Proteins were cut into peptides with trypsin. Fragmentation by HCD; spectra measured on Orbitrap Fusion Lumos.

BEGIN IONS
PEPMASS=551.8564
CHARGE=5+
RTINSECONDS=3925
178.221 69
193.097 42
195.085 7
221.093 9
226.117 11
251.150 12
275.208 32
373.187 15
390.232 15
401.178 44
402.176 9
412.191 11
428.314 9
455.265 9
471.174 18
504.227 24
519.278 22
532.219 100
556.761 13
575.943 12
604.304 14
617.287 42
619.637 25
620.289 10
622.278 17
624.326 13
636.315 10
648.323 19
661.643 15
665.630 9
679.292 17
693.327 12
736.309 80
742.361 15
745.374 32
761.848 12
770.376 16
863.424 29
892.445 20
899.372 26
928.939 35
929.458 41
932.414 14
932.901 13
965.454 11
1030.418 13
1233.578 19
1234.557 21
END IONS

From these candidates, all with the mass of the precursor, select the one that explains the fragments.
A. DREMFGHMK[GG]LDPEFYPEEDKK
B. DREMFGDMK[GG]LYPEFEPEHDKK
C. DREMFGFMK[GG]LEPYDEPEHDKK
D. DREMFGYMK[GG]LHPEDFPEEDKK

Answer: D (DREMFGYMK[GG]LHPEDFPEEDKK).

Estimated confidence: high
Fragment matches: 275.208 -> y2 +KK; 390.232 -> y3 +D; 519.278 -> y4 +E; 648.323 -> y5 +E; 745.374 -> y6 +P; 373.187 -> y6++; 892.445 -> y7 +F; 1233.578 -> y10 +PED; 617.287 -> y10++; 742.361 -> y12++ +LH; 863.424 -> y13++ +K[GG]; 575.943 -> y13+++; 928.939 -> y14++ +M; 619.637 -> y14+++; 401.178 -> b3 +DRE; 532.219 -> b4 +M; 679.292 -> b5 +F; 736.309 -> b6 +G; 899.372 -> b7 +Y; 1030.418 -> b8 +M; 693.327 -> b10++ +K[GG]L; 761.848 -> b11++ +H; 932.414 -> b14++ +PED; 504.227 -> a4; 193.097 -> internal GY-CO; 221.093 -> internal GY; 251.150 -> internal LH; 471.174 -> internal PEED; 624.326 -> internal MK[GG]LH